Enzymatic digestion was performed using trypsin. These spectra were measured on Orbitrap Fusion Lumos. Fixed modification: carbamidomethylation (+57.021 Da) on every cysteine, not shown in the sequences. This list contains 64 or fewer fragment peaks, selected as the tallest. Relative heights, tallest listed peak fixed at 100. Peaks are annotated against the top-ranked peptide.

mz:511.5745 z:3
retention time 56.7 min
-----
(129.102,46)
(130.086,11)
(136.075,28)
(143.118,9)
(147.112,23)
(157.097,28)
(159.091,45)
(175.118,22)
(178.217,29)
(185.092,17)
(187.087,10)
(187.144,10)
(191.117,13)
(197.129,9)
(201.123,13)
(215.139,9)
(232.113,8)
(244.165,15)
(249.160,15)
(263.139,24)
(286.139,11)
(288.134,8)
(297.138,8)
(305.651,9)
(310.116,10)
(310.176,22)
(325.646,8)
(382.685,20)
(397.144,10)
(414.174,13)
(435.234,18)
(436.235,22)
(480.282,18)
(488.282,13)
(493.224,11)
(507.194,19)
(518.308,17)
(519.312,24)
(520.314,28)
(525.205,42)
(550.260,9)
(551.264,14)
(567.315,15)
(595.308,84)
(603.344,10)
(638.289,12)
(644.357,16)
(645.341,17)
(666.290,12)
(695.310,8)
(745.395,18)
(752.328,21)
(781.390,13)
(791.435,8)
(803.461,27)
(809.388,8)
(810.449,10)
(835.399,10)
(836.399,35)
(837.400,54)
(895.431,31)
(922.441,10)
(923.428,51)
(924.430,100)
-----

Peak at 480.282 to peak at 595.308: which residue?
Observed difference: 115.026. Matching residue: asparagine (N) with deamidation. Residue mass: 115.027.

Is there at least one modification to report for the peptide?
Yes, this peptide carries deamidation on N10.

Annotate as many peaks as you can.
147.112 y_1
310.176 y_2
480.282 y_4
595.308 y_5
781.390 y_6
895.431 y_8
310.116 b_3
397.144 b_4
525.205 b_5
638.289 b_6
695.310 b_7
752.328 b_8
129.102 y_1-H2O
130.086 y_1-NH3
382.685 y_6-NH3++
507.194 b_5-H2O
286.139 internal N[+0.9840]GI
136.075 immonium Y
159.091 immonium W

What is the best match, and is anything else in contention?
DGHSQLGGWN[+0.9840]GIYK (99%)